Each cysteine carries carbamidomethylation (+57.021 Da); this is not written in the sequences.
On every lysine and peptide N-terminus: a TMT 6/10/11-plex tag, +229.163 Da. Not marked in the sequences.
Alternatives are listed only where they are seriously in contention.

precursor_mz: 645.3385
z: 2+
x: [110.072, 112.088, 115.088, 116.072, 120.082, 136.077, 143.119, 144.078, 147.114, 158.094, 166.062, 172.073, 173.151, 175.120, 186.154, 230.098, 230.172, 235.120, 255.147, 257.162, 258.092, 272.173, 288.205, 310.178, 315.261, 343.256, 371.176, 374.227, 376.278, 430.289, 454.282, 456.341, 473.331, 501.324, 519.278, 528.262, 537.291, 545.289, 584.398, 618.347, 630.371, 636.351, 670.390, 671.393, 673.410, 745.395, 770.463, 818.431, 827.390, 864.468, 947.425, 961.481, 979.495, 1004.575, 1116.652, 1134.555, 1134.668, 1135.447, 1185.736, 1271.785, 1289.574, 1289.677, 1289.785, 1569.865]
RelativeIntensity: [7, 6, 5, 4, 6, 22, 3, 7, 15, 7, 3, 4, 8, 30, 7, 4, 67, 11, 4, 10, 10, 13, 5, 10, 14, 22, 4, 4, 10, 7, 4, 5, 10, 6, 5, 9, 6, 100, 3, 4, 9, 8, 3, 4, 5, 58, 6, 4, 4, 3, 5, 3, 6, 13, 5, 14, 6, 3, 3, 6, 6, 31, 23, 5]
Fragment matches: 112.088 R-NH3 immonium | 158.094 y1-NH3 | 175.120 y1 | 230.172 whole tag | 288.205 y2 | 315.261 a1 | 343.256 b1 | 371.176 internal PCL | 430.289 b2 | 473.331 a3 | 501.324 b3 | 528.262 y4-NH3 | 545.289 y4 | 630.371 b4 | 745.395 b5 | 947.425 y8 | 1289.677 precursor
Suggested sequence: LSAEDPCLR
How sure: confident, 99%
PTMs: only the fixed ones
Monoisotopic mass: 1288.6648 Da
Mass error: -1.8 ppm
Organism: Cupriavidus necator
Observed mass: 1288.662 Da
Order not shown by the fragments: P6-C7

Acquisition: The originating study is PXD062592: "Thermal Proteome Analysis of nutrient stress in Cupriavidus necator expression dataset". This one is from Cupriavidus necator H16. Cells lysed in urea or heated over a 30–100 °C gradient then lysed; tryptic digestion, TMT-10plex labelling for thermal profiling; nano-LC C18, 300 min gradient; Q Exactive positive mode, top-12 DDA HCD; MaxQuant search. Experimental condition: strain: H16; material: cells. The sample was digested using trypsin. Data acquired on Q Exactive. Fragments with a clear isotope pattern were recalculated as singly charged ions.